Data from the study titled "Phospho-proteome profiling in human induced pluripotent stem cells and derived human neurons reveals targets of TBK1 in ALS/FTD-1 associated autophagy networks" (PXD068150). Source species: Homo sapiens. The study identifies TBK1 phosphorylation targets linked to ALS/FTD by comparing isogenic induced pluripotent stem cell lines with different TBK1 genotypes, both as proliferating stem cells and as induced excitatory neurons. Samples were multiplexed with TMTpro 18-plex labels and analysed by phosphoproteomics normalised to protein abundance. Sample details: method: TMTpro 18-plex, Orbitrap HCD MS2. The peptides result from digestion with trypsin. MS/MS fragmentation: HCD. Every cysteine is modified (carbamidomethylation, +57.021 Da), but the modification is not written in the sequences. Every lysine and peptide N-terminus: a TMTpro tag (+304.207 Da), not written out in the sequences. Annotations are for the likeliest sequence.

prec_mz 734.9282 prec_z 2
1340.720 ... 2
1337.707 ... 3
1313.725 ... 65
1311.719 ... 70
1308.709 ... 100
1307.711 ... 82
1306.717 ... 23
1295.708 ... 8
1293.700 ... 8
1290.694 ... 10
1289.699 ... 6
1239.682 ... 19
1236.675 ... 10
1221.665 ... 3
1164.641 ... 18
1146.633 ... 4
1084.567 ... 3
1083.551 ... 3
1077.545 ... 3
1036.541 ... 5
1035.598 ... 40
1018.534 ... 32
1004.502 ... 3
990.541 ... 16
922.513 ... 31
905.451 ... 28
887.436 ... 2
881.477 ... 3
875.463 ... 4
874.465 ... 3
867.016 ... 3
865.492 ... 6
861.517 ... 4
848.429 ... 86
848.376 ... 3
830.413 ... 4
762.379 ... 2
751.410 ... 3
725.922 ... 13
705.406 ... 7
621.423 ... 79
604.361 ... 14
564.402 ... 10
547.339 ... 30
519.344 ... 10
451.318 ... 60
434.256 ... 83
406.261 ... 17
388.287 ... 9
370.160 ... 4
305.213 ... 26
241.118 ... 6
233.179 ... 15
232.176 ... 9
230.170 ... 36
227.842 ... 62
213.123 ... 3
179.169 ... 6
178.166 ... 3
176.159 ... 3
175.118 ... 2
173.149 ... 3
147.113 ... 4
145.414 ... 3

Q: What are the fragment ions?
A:
451.318	y(1) +K
564.402	y(2) +L
621.423	y(3) +G
865.492	y(5) +ED
922.513	y(6) +G
1035.598	y(7) +L
434.256	b(1) +E
547.339	b(2) +L
604.361	b(3) +G
848.429	b(5) +ED
905.451	b(6) +G
1018.534	b(7) +L
830.413	b(5)-H2O
887.436	b(6)-H2O
406.261	a(1)
519.344	a(2)
990.541	a(7)
725.922	prec-H2O++
305.213	cleaved tag

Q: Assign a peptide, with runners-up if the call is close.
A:
#1 ELGEDGLK - 99%

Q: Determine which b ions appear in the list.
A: b1, b2, b3, b5, b6 and b7.